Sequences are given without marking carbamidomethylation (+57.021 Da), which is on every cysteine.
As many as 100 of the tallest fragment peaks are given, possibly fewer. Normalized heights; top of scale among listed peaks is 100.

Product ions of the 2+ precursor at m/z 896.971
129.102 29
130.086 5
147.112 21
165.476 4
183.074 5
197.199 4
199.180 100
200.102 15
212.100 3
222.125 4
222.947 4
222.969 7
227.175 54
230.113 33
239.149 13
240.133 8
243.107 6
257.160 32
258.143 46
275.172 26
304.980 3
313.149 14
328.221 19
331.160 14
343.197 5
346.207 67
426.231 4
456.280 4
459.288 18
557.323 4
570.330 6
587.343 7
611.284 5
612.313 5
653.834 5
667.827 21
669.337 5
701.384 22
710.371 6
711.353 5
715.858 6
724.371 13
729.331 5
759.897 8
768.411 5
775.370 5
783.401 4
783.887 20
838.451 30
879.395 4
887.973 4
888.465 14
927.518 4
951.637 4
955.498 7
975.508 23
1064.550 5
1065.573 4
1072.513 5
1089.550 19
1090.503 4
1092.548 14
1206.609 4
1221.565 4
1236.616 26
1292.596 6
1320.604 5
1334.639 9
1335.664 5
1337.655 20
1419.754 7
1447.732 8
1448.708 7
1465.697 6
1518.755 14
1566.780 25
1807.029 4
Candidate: LITQTFNHHNQLAQK (confident)
Monoisotopic mass: 1791.9380 Da
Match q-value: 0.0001
Measured neutral mass: 1791.927 Da
Annotation: 147.112 y1, 275.172 y2, 346.207 y3, 459.288 y4, 587.343 y5, 701.384 y6, 838.451 y7, 975.508 y8, 1089.550 y9, 1236.616 y10, 1337.655 y11, 669.337 y11++, 1465.697 y12, 1566.780 y13, 783.887 y13++, 227.175 b2, 328.221 b3, 456.280 b4, 557.323 b5, 955.498 b8, 1092.548 b9, 1206.609 b10, 1334.639 b11, 667.827 b11++, 1447.732 b12, 724.371 b12++, 1518.755 b13, 759.897 b13++, 129.102 y1-H2O, 130.086 y1-NH3, 257.160 y2-H2O, 258.143 y2-NH3, 570.330 y5-NH3, 1072.513 y9-NH3, 1448.708 y12-NH3, 775.370 y13-NH3++, 715.858 b12-NH3++, 199.180 a2, 887.973 precursor-H2O++, 888.465 precursor-NH3++, 200.102 int(AQ), 212.100 int(TQ-H2O), 230.113 int(TQ), 243.107 int(NQ), 313.149 int(TQT-H2O), 331.160 int(TQT), 343.197 int(ITQ)

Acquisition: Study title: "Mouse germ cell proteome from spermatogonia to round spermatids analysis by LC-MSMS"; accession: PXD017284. Sample origin: Mus musculus. The sample: material: male germ cells; fraction: fraction 5. The protease used was trypsin. Spectra were acquired by HCD fragmentation; the instrument was Q Exactive HF.